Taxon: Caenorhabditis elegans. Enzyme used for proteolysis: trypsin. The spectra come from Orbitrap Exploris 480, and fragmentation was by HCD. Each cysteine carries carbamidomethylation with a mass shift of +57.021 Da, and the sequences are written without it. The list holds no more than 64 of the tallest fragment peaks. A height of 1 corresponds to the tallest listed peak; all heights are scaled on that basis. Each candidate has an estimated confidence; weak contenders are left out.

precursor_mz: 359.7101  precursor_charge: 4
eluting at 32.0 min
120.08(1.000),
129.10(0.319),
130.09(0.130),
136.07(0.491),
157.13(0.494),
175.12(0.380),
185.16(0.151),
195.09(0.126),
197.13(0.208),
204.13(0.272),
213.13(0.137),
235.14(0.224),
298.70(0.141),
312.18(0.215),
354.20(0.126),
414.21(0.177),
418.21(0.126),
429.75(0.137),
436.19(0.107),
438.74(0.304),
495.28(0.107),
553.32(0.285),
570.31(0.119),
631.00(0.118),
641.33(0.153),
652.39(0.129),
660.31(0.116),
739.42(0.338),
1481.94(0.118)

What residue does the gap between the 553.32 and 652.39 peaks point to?
For a gap of 99.07, the match is valine (V), with residue mass 99.07.

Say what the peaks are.
136.07 imm. Y, 157.13 a2, 175.12 y1, 213.13 y3²⁺, 312.18 y2, 414.21 int YLH, 438.74 y8²⁺, 495.28 y9²⁺, 553.32 y5, 652.39 y6, 739.42 y7

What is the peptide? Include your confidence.
* ALVYLHSVGAIHR | 0.99